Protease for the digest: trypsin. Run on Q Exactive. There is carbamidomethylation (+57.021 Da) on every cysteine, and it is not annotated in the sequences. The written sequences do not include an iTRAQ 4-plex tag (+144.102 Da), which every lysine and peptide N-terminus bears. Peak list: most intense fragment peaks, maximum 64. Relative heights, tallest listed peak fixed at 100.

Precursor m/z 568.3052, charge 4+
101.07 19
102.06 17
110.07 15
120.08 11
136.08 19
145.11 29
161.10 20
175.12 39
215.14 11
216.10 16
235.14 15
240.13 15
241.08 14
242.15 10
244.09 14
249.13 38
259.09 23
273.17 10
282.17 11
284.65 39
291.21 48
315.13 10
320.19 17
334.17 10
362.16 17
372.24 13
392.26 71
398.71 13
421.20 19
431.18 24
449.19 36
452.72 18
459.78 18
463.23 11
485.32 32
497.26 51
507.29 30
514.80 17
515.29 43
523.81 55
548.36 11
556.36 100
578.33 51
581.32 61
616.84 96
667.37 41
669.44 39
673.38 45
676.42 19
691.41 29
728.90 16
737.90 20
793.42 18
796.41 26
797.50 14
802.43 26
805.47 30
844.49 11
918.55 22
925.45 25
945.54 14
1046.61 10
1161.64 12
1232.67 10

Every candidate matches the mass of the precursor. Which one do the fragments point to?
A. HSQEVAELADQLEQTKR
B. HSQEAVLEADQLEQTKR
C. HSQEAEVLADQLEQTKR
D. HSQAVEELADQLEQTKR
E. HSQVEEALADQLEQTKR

D, which is HSQAVEELADQLEQTKR.

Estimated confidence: 99%
Marked peaks:
175.12,y1+
548.36,y3+
676.42,y4+
805.47,y5+
918.55,y6+
459.78,y6++
1046.61,y7+
523.81,y7++
1161.64,y8+
581.32,y8++
1232.67,y9+
616.84,y9++
673.38,y10++
737.90,y11++
802.43,y12++
282.17,b1+
497.26,b3+
249.13,b3++
284.65,b4++
667.37,b5+
796.41,b6+
398.71,b6++
925.45,b7+
463.23,b7++
514.80,y7-H2O++
515.29,y7-NH3++
728.90,y11-H2O++
793.42,y12-H2O++
240.13,b3-H2O++
216.10,internal SQ
241.08,internal EE-H2O
242.15,internal QL
244.09,internal DQ
259.09,internal EE
315.13,internal ADQ
101.07,imm Q
102.06,imm E
110.07,imm H
145.11,cleaved tag